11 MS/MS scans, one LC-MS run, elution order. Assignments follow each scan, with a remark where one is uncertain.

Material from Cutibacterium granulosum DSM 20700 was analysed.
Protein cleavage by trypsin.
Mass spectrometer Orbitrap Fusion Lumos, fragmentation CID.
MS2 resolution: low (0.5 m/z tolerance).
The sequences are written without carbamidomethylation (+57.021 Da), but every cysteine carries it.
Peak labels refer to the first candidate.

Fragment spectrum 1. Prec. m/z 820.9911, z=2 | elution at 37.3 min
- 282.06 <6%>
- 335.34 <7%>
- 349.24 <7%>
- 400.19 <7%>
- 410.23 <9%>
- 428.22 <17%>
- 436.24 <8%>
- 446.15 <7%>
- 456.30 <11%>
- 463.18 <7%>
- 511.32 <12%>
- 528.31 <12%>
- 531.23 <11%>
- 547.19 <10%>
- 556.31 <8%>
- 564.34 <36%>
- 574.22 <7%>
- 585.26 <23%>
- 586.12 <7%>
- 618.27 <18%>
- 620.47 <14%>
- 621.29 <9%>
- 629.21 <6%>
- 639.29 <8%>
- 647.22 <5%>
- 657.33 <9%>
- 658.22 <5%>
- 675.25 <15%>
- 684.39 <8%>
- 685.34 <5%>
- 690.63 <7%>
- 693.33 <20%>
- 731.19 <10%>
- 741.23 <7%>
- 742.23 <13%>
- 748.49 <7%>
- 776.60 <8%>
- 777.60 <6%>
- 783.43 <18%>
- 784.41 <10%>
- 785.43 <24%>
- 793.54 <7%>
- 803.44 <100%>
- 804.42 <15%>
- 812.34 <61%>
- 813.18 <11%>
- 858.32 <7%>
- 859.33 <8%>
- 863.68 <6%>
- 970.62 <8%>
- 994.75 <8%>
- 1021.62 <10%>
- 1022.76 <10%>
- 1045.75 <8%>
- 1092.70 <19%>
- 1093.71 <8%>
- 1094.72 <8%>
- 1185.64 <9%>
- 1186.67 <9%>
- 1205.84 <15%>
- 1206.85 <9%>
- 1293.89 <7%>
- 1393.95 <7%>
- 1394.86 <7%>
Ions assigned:
| m/z | ion |
|---|---|
| 349.24 | y3 +TTK |
| 436.24 | y4 +S |
| 620.47 | y6 +AL |
| 776.60 | y8 +GV |
| 1185.64 | y12 |
| 456.30 | b4 |
| 1021.62 | b10 |
| 511.32 | b10²⁺ |
| 1092.70 | b11 +A |
| 1205.84 | b12 +L |
| 1393.95 | b14 +ST |
| 812.34 | precursor-H2O²⁺ |
| 1093.71 | b11 iso1 |
| 1206.85 | b12 iso1 |
| 1394.86 | b14 iso1 |
Plausible peptides: {"TVVRPAQLGVALSTTK": "more likely than not, 70%"}

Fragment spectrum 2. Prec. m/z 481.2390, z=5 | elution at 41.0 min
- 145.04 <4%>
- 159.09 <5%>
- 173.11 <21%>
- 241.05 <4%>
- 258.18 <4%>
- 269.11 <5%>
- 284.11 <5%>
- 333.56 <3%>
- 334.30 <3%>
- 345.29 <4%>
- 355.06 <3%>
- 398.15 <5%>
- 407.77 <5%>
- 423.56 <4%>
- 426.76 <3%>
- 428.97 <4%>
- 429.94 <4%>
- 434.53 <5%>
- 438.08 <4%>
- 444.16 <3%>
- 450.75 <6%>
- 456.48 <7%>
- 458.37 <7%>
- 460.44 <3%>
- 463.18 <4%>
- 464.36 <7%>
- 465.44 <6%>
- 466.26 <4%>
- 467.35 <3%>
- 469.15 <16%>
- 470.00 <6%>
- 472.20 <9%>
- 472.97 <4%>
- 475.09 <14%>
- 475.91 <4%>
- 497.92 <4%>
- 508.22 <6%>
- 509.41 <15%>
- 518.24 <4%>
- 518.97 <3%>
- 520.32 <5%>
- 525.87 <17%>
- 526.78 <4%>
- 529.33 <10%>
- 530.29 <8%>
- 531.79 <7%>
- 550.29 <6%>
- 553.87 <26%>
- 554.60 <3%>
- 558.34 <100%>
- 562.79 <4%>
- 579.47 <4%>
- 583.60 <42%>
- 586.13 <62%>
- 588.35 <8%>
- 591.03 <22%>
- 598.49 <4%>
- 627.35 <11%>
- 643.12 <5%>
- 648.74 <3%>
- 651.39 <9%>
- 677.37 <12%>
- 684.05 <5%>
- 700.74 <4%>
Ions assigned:
| m/z | ion |
|---|---|
| 472.20 | y4 |
| 529.33 | y5 +G |
| 591.03 | y11²⁺ |
| 677.37 | y18³⁺ |
| 173.11 | b2 +AT |
| 145.04 | a2 |
| 627.35 | a7 |
| 159.09 | Imm-W |
Plausible peptides: {"ATEAPGKGWHWGAEAWHGSLPR as its M+1 isotope": "almost certain, 99%"}

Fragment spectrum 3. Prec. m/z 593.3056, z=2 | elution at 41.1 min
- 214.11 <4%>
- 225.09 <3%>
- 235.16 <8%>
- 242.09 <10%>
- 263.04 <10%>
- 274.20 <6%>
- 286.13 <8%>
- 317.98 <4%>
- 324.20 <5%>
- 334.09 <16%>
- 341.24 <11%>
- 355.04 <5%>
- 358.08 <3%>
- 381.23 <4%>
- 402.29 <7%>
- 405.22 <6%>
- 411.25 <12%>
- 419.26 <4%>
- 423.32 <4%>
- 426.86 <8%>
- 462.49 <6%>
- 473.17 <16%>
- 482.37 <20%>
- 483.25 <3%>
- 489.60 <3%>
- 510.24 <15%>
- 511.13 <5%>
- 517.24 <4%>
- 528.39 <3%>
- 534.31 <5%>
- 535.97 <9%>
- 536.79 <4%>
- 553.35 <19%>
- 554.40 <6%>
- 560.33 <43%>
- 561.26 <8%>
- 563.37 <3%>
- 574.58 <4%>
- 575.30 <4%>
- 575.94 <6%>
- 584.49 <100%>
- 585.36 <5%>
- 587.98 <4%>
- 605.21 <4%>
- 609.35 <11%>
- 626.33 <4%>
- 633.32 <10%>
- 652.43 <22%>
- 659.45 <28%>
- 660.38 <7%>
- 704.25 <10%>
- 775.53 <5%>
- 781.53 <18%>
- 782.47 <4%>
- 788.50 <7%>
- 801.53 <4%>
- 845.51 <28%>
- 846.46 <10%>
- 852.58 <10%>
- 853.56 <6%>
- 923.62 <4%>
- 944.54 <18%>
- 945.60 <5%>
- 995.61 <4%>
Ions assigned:
| m/z | ion |
|---|---|
| 274.20 | y2 +VR |
| 411.25 | y3 +H |
| 482.37 | y4 +A |
| 553.35 | y5 +A |
| 652.43 | y6 +V |
| 781.53 | y7 +E |
| 852.58 | y8 +A |
| 923.62 | y9 +A |
| 535.97 | y10²⁺ +F |
| 263.04 | b2 +DF |
| 334.09 | b3 +A |
| 405.22 | b4 +A |
| 534.31 | b5 +E |
| 633.32 | b6 +V |
| 704.25 | b7 +A |
| 775.53 | b8 +A |
| 235.16 | a2 |
| 584.49 | precursor-H2O²⁺ |
| 483.25 | y4 iso1 |
| 554.40 | y5 iso1 |
| 782.47 | y7 iso1 |
| 853.56 | y8 iso1 |
Plausible peptides: {"DFAAEVAAHVR": "almost certain, 99%"}
Termini: one end was not made by the enzyme

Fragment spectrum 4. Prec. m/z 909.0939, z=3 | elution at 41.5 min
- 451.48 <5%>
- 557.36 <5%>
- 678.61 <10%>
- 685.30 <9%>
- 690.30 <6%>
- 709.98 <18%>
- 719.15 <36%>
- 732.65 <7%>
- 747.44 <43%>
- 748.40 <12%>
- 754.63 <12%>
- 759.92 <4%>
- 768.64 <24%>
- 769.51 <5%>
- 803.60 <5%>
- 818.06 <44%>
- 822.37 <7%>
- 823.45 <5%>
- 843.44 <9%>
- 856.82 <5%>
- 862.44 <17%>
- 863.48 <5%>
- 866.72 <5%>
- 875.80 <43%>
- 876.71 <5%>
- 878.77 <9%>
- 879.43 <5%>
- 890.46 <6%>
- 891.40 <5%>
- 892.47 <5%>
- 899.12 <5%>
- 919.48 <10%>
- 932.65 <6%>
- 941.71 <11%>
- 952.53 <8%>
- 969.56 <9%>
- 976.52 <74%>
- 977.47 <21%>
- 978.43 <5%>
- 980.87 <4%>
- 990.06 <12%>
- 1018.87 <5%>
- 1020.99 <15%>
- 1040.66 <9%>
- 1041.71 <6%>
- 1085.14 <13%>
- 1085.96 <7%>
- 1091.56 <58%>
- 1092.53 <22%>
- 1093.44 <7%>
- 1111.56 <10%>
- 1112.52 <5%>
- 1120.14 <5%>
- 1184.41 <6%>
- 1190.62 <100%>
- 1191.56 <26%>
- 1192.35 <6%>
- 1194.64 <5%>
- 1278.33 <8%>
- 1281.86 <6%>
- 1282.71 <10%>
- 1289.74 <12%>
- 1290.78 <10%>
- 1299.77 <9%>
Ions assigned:
| m/z | ion |
|---|---|
| 690.30 | y6 |
| 747.44 | y7 +G |
| 862.44 | y8 +N(deam) |
| 919.48 | y9 +G |
| 976.52 | y10 +G |
| 1091.56 | y11 +D |
| 1190.62 | y12 +V |
| 1289.74 | y13 +V |
| 843.44 | y17²⁺ |
| 1020.99 | y20²⁺ +HFA |
| 1085.14 | y22²⁺ +GA |
| 1278.33 | y25²⁺ +EQE |
| 557.36 | b5 |
| 685.30 | b7 +GA |
| 822.37 | b8 +H |
| 969.56 | b9 +F |
| 1040.66 | b10 +A |
| 1111.56 | b11 +A |
| 1299.77 | b13 +ST |
| 719.15 | b14²⁺ +H |
| 768.64 | b15²⁺ +V |
| 818.06 | b16²⁺ +V |
| 875.80 | b17²⁺ +D |
| 932.65 | b19²⁺ +GG |
| 990.06 | b20²⁺ +N(deam) |
| 709.98 | b14-H2O²⁺ |
| 748.40 | y7 iso1 |
| 863.48 | y8 iso1 |
| 977.47 | y10 iso1 |
| 1041.71 | b10 iso1 |
| 1092.53 | y11 iso1 |
| 1112.52 | b11 iso1 |
| 1191.56 | y12 iso1 |
| 1290.78 | y13 iso1 |
Plausible peptides: {"VAEQEGAHFAASTHVVDGGN(deam)GAMELAR": "almost certain, 98%"}

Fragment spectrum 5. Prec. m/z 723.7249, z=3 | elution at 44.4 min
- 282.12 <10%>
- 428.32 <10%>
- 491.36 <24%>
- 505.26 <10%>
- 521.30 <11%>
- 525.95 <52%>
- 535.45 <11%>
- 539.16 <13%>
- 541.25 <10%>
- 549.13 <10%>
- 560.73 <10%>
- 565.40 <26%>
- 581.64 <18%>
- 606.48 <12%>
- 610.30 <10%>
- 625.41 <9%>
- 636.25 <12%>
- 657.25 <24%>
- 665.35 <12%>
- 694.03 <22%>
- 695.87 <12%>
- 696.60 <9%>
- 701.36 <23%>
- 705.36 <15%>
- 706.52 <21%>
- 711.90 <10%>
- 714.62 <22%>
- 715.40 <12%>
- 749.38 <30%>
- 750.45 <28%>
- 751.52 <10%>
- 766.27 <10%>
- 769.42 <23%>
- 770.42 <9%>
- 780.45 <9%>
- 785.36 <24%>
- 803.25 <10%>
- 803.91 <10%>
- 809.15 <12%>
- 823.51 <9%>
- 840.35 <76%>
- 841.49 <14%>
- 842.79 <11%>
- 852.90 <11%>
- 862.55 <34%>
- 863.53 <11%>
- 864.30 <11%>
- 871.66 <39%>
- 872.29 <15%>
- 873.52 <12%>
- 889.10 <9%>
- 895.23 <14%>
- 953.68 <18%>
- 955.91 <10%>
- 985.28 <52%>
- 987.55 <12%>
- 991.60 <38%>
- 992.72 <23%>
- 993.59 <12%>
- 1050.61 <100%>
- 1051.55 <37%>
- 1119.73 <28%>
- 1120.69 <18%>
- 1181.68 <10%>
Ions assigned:
| m/z | ion |
|---|---|
| 491.36 | y5 |
| 606.48 | y6 +D |
| 769.42 | y7 +Y |
| 953.68 | y9 +LA |
| 1050.61 | y10 +P |
| 525.95 | y10²⁺ |
| 803.25 | y15²⁺ |
| 871.66 | y16²⁺ +H |
| 985.28 | y19²⁺ +AGV |
| 428.32 | b5 |
| 565.40 | b6 +H |
| 749.38 | b8 +AL |
| 862.55 | b9 +I |
| 991.60 | b10 +E |
| 1119.73 | b11 +K |
| 665.35 | b13²⁺ +PL |
| 560.73 | b11²⁺ or b16³⁺ |
| 840.35 | y8 or b16²⁺ |
| 770.42 | y7 iso1 |
| 863.53 | b9 iso1 |
| 992.72 | b10 iso1 |
| 1051.55 | y10 iso1 |
| 1120.69 | b11 iso1 |
Plausible peptides: {"AEAGVHALIEKPLAYDTTAAK": "almost certain, 99%"}
Termini: one end was not made by the enzyme

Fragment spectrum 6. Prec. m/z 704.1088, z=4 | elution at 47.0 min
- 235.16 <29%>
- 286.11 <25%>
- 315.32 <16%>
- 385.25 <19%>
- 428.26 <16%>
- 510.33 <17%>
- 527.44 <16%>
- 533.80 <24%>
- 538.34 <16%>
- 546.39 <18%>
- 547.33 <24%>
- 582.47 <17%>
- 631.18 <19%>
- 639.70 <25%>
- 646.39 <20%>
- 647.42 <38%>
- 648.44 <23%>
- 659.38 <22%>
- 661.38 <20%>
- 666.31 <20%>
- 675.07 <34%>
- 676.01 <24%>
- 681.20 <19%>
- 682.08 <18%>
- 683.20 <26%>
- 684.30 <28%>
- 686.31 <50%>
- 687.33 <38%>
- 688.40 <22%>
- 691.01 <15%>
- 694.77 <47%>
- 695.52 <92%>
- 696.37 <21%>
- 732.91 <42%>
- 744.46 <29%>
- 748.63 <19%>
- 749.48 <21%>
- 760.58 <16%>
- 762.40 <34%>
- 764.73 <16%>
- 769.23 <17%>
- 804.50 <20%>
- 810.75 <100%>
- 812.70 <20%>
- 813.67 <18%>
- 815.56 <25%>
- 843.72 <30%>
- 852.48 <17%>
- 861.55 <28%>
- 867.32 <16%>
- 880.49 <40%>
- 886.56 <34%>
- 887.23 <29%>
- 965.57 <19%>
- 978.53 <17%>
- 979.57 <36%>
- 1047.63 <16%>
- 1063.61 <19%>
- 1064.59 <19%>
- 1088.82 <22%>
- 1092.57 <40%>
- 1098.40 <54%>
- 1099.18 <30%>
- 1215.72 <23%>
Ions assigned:
| m/z | ion |
|---|---|
| 538.34 | y4 |
| 666.31 | y5 +Q |
| 1063.61 | y8 +PYH |
| 764.73 | y12²⁺ |
| 533.80 | y13³⁺ +A |
| 1098.40 | y19²⁺ |
| 810.75 | y21³⁺ +PH |
| 843.72 | y22³⁺ +V |
| 886.56 | y23³⁺ +E |
| 286.11 | b3 +GVE |
| 385.25 | b4 +V |
| 1215.72 | b12 |
| 769.23 | b15²⁺ +AHI |
Plausible peptides: {"GVEVPHPLISAN(deam)AHIITPYHQTM(ox)DR": "about even, 55%", "GVEVPHPLISANAHIITPYHQ(deam)TM(ox)DR": "less likely, 20%"}

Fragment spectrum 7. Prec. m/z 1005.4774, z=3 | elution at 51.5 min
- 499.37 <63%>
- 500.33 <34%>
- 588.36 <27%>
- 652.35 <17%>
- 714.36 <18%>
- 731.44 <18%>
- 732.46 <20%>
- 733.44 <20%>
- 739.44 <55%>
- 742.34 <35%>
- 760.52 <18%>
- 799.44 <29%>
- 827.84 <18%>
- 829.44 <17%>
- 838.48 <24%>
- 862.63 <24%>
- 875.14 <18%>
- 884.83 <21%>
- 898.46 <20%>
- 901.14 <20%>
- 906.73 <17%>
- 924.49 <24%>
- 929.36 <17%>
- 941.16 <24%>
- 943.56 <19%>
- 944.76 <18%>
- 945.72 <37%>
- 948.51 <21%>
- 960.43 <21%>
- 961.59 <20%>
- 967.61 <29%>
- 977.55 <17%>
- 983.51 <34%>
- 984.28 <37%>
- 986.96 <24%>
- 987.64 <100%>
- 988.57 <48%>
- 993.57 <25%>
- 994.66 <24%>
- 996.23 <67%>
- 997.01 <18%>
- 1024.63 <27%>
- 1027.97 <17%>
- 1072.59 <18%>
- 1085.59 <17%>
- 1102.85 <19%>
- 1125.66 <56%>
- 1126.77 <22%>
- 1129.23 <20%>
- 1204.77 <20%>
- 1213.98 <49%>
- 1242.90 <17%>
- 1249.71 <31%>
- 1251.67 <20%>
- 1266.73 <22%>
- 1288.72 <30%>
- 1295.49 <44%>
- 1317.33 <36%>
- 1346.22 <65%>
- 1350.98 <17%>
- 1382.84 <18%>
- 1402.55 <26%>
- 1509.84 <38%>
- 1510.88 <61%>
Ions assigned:
| m/z | ion |
|---|---|
| 652.35 | y6 |
| 739.44 | y7 +S |
| 838.48 | y8 +V |
| 967.61 | y9 +E |
| 1024.63 | y10 +G |
| 1125.66 | y11 +T |
| 1288.72 | y12 +Y |
| 1027.97 | y20²⁺ |
| 1085.59 | y21²⁺ +D |
| 1213.98 | y24²⁺ +GAQ |
| 1295.49 | y25²⁺ +Y |
| 1402.55 | y27²⁺ +IT |
| 588.36 | b5 |
| 1072.59 | b10 |
| 742.34 | b14²⁺ |
| 799.44 | b15²⁺ +D |
| 827.84 | b16²⁺ +G |
| 1204.77 | y24-H2O²⁺ |
| 1129.23 | b22-H2O²⁺ |
| 1251.67 | b25-H2O²⁺ |
| 1126.77 | y11 iso1 |
Plausible peptides: {"LPITYGAQDISAHDDGAYTGEVSGTM(ox)LSK as its M+1 isotope": "about even, 60%", "LPITYGAQ(deam)DISAHDDGAYTGEVSGTM(ox)LSK": "less likely, 35%"}

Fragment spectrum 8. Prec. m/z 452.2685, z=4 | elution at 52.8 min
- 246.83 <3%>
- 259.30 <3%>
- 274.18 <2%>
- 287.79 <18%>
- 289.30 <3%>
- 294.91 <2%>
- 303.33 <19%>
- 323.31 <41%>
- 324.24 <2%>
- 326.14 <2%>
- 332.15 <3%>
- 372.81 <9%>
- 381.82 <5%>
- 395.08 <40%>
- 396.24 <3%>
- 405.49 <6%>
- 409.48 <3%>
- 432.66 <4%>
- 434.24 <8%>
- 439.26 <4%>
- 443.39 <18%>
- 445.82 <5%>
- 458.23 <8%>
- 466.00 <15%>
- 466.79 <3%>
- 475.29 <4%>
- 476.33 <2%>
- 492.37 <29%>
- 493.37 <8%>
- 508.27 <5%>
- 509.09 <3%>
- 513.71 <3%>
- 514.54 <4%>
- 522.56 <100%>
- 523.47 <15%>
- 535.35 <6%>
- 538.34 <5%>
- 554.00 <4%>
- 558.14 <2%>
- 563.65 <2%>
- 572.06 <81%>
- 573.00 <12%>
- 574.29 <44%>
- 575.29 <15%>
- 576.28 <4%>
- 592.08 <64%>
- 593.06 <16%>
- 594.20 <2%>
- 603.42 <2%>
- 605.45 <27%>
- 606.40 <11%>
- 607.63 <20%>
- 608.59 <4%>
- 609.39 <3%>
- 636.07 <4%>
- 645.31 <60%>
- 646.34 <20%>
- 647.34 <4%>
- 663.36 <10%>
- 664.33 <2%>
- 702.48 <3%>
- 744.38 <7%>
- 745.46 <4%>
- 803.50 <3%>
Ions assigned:
| m/z | ion |
|---|---|
| 274.18 | y2 +VR |
| 434.24 | y3 +C |
| 535.35 | y4 +T |
| 663.36 | y6 +AG |
| 492.37 | b4 |
| 605.45 | b5 +I |
| 303.33 | b5²⁺ |
| 702.48 | b6 +P |
| 466.00 | b8²⁺ +DL |
| 522.56 | b9²⁺ +L |
| 572.06 | b10²⁺ +V |
| 607.63 | b11²⁺ +A |
| 574.29 | y5-H2O |
| 645.31 | y6-H2O |
| 744.38 | y7-H2O |
| 475.29 | b4-NH3 |
| 493.37 | b4 iso1 |
| 606.40 | b5 iso1 |
| 664.33 | y6 iso1 |
Plausible peptides: {"KILHIPDLLVAGTCVR as its M+1 isotope": "almost certain, 99%"}

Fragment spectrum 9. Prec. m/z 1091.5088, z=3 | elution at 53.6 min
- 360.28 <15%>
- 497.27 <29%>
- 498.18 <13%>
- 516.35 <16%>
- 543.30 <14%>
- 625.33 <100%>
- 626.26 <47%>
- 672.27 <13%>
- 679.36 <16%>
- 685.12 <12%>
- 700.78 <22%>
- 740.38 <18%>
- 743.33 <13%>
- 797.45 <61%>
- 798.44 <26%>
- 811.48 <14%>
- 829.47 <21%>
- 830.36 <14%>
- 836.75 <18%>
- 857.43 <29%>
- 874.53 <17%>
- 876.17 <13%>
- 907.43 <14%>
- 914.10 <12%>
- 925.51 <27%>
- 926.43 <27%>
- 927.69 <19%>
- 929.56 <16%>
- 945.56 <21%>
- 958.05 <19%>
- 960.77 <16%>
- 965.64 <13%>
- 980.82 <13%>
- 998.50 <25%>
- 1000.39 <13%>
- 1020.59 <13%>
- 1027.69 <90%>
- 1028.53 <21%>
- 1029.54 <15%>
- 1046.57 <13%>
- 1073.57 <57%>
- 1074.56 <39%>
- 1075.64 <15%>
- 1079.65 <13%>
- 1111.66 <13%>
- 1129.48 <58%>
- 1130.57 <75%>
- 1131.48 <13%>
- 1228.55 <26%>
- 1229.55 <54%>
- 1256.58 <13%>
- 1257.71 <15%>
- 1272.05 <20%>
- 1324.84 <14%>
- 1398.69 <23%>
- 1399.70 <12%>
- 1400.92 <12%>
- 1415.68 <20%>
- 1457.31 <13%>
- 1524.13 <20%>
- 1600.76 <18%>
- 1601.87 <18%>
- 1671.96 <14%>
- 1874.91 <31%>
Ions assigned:
| m/z | ion |
|---|---|
| 360.28 | y3 +GQR |
| 497.27 | y4 +H |
| 625.33 | y6 +GA |
| 740.38 | y7 +D |
| 797.45 | y8 +G |
| 925.51 | y9 +Q |
| 1129.48 | y11 +GF |
| 1228.55 | y12 +V |
| 1398.69 | y14 +GL |
| 836.75 | y17²⁺ +TGD |
| 929.56 | y19²⁺ +AD |
| 1272.05 | y26²⁺ |
| 829.47 | b8 |
| 1256.58 | b12 |
| 672.27 | b13²⁺ +S |
| 743.33 | b15²⁺ +AA |
| 1600.76 | b16 +D |
| 907.43 | y9-H2O |
| 1257.71 | b26-H2O²⁺ |
| 1229.55 | b25-H2O²⁺ or b25-NH3²⁺ |
| 498.18 | y4 iso1 |
| 626.26 | y6 iso1 |
| 798.44 | y8 iso1 |
| 830.36 | b8 iso1 |
| 1399.70 | y14 iso1 |
| 1601.87 | b16 iso1 |
Plausible peptides: {"SMTTGDHVSINLSAADTGDGLVGFQGDGAHGQR as its M+1 isotope": "more likely than not, 70%", "SMTTGDHVSINLSAADTGDGLVGFQ(deam)GDGAHGQR": "less likely, 10%"}

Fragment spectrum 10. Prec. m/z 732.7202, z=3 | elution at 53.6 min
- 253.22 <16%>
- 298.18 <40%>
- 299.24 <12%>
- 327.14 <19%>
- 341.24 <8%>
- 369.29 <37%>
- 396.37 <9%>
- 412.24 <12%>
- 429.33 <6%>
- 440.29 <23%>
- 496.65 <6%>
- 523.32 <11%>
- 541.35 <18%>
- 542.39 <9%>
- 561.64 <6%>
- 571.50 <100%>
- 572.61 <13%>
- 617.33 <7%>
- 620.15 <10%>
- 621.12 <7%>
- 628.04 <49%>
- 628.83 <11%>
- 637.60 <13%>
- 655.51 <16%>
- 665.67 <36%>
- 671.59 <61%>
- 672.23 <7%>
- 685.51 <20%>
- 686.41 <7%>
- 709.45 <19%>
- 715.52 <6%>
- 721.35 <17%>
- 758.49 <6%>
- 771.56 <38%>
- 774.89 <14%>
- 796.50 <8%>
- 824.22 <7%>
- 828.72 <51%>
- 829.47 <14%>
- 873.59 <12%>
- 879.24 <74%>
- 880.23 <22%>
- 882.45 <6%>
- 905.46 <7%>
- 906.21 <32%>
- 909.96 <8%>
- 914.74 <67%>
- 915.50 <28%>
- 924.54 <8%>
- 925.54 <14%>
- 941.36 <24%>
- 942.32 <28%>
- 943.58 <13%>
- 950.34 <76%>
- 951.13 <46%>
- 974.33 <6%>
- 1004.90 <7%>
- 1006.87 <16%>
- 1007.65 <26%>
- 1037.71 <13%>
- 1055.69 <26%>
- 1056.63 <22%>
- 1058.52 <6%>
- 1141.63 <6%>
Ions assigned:
| m/z | ion |
|---|---|
| 1141.63 | y10 |
| 571.50 | y10²⁺ |
| 628.04 | y11²⁺ +I |
| 685.51 | y12²⁺ +D |
| 771.56 | y14²⁺ +AT |
| 828.72 | y15²⁺ +N |
| 879.24 | y16²⁺ +T |
| 914.74 | y17²⁺ +A |
| 950.34 | y18²⁺ +A |
| 1006.87 | y19²⁺ +I |
| 671.59 | y19³⁺ |
| 298.18 | b3 +ALI |
| 369.29 | b4 +A |
| 440.29 | b5 +A |
| 541.35 | b6 +T |
| 655.51 | b7 +N |
| 1055.69 | b11 |
| 905.46 | y17-H2O²⁺ |
| 523.32 | b6-H2O |
| 924.54 | b10-H2O |
| 341.24 | a4 |
| 709.45 | b8-NH3 or y20³⁺ |
| 1056.63 | b11 iso1 |
Plausible peptides: {"ALIAATNATDIPNDHFAALTR": "highly likely, 90%"}
Termini: one end was not made by the enzyme

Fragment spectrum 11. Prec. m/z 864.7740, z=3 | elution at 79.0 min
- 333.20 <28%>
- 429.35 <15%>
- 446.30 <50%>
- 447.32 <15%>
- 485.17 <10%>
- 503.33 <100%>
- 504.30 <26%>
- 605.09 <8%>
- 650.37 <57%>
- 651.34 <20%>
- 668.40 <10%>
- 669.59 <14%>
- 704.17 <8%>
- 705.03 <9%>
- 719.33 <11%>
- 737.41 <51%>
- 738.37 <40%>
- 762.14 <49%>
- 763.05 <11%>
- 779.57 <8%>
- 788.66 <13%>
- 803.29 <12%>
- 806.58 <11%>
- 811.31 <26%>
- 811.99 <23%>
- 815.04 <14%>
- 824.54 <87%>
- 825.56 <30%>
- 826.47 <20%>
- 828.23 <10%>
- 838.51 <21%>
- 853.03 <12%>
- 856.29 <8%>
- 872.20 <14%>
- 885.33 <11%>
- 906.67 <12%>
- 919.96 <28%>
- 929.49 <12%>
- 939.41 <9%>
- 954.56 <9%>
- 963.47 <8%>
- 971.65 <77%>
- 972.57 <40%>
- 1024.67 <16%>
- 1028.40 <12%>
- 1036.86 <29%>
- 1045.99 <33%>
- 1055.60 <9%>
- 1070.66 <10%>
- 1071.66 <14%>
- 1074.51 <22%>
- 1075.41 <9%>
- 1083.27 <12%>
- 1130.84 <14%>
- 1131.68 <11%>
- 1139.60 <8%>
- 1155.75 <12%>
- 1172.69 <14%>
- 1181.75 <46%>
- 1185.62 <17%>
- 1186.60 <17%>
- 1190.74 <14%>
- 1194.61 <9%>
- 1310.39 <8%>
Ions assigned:
| m/z | ion |
|---|---|
| 333.20 | y3 +TGR |
| 446.30 | y4 +L |
| 503.33 | y5 +G |
| 650.37 | y6 +F |
| 737.41 | y7 +S |
| 824.54 | y8 +S |
| 971.65 | y9 +F |
| 1070.66 | y10 +V |
| 1185.62 | y11 +D |
| 1190.74 | y22²⁺ |
| 429.35 | b4 |
| 704.17 | b13²⁺ |
| 762.14 | b14²⁺ +D |
| 1045.99 | b19²⁺ |
| 1130.84 | b21²⁺ +GL |
| 447.32 | y4 iso1 |
| 504.30 | y5 iso1 |
| 651.34 | y6 iso1 |
| 825.56 | y8 iso1 |
| 972.57 | y9 iso1 |
Plausible peptides: {"LVTDGTDNHIN(deam)LLDVFSSFGLTGR": "about even, 60%", "LVTDGTDN(deam)HINLLDVFSSFGLTGR": "less likely, 30%"}